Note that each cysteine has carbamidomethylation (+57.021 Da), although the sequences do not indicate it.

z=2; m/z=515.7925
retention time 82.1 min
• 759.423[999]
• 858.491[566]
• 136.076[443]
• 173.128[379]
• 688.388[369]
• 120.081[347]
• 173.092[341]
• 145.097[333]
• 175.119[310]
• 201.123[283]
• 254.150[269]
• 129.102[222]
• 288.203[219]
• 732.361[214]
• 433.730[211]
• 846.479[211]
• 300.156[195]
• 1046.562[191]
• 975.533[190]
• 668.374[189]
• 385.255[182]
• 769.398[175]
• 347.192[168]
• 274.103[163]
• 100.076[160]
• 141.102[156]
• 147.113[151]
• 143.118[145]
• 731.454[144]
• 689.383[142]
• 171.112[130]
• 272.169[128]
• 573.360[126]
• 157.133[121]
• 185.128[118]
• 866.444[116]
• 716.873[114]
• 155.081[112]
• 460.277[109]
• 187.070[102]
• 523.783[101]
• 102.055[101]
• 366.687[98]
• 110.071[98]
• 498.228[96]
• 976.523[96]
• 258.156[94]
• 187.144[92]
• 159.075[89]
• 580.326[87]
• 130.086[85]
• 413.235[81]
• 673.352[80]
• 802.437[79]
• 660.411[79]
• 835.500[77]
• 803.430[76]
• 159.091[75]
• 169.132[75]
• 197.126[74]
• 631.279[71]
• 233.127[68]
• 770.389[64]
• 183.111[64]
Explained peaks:
147.113 y1
347.192 y3
460.277 y4
573.360 y5
688.388 y6
759.423 y7
858.491 y8
173.092 b2
129.102 y1-18
130.086 y1-17
155.081 b2-18
254.150 b3-18
145.097 a2
300.156 internal ADL
102.055 imm E
Potential peptides:
1) ATVADLLAEK - 0.99
Mods: none
Formula: C45H79N11O16
Precursor error: -0.2 ppm
Intensity explained: 37%
Backbone bonds with an ion: 7 of 9
Measured neutral mass: 1029.570 Da
Likely co-fragmented peptide: LSGELAEDAFKPLR [z=3] - y1 175.119, b2 201.123, y2 288.203, y3 385.255, y6 731.454, y7 846.479, y9 1046.562

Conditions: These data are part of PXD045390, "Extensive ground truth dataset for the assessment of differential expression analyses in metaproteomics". The proteins had been digested by trypsin. Measured on Orbitrap Exploris 480 (HCD).